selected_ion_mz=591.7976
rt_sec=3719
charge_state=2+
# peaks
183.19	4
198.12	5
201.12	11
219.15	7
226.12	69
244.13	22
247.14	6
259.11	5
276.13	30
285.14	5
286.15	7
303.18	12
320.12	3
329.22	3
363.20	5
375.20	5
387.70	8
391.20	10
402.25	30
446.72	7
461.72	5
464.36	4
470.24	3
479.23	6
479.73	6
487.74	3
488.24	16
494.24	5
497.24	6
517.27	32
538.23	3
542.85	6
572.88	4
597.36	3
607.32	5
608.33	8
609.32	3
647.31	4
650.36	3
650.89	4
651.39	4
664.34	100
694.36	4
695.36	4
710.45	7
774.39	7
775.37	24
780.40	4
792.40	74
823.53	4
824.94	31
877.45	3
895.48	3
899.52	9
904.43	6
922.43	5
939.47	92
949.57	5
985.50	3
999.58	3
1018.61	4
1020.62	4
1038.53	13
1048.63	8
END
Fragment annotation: 303.18 y2 +QR, 402.25 y3 +V, 517.27 y4 +D, 664.34 y5 +F, 792.40 y6 +Q, 939.47 y7 +F, 470.24 y7++, 1038.53 y8 +V, 244.13 b2 +[Carbamyl]-TV, 391.20 b3 +F, 286.15 y2-NH3, 647.31 y5-NH3, 774.39 y6-H2O, 775.37 y6-NH3, 387.70 y6-H2O++, 922.43 y7-NH3, 461.72 y7-NH3++, 226.12 b2-H2O, 363.20 a3, 219.15 internal VF-CO, 247.14 internal VF, 276.13 internal FQ, 375.20 internal VFQ, 538.23 internal FQFD
Sequences that fit:
1. [Carbamyl]-TVFQFDVQR (confidence 0.99)
Modified residues: carbamylation on the N-terminus; Chemical formula: C53H79N15O16; Calculated mass: 1181.5829 Da; Precursor mass error: -1.9 ppm; Share of listed intensity explained: 71%; Cleavages seen: 7 of 8; Neutral mass: 1181.581 Da; Stretches of unproven order: Q8-R9

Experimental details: Sample species: Homo sapiens. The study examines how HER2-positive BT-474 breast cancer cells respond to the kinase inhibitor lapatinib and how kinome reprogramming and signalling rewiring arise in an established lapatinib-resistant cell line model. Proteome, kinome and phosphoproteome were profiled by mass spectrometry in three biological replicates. Conditions of this sample: strain: BT-474; material: cultured breast cancer cells; extract: full proteome, hydrophilic strong anion exchange fractionation; fraction: 6. The digestion used trypsin. Fragmentation was carried out by HCD.